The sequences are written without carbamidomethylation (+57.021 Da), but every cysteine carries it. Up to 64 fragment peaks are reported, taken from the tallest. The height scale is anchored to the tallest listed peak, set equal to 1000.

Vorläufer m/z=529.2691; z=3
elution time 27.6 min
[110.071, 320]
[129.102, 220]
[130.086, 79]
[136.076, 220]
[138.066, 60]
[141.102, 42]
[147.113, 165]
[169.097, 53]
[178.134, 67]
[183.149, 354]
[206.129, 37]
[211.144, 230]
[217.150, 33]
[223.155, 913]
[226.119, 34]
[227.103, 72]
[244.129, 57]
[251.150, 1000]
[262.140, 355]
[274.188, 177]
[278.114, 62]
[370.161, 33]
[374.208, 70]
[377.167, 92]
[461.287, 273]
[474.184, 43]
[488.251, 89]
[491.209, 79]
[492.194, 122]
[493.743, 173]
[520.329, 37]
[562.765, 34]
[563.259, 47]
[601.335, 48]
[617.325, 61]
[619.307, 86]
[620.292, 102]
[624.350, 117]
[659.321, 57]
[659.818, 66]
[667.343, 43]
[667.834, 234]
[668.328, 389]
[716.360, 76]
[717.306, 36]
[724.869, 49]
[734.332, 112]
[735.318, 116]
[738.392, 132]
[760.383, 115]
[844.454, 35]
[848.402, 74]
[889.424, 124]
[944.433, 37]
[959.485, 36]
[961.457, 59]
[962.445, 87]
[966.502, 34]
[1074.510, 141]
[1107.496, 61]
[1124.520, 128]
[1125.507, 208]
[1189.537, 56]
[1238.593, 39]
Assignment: HLPIYNLDKDN(+0.98)DK
Confidence in the match: 99%
Theoretical neutral mass: 1584.7784 Da
Error: +4.5 ppm
Explained intensity: 75%
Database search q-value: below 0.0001
Precursor neutral mass: 1584.785 Da
Fragment assignments:
Imm-H	110.071
y1-H2O	129.102
y1-NH3	130.086
Imm-Y	136.076
y1	147.113
internal LP-CO	183.149
internal LP	211.144
a2	223.155
y2-H2O	244.129
b2	251.150
y2	262.140
internal YN	278.114
internal PIY	374.208
y3	377.167
b4	461.287
y4-H2O	474.184
internal PIYN	488.251
y4	492.194
y9 2+	563.259
internal PIYNL	601.335
y5	620.292
b5	624.350
y11-H2O 2+	659.321
y11-NH3 2+	659.818
y11 2+	668.328
y12-NH3 2+	716.360
y6-H2O	717.306
y12 2+	724.869
y6	735.318
b6	738.392
y7	848.402
y8-H2O	944.433
y8	962.445
b8	966.502
y9-H2O	1107.496
y9	1125.507
y10	1238.593

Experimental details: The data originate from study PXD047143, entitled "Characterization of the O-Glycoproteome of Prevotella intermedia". The sample was sourced from Prevotella intermedia ATCC 25611 = DSM 20706. Recorded for this sample: strain: ATCC 25611. The digestion used trypsin. Instrument: Orbitrap Fusion Lumos.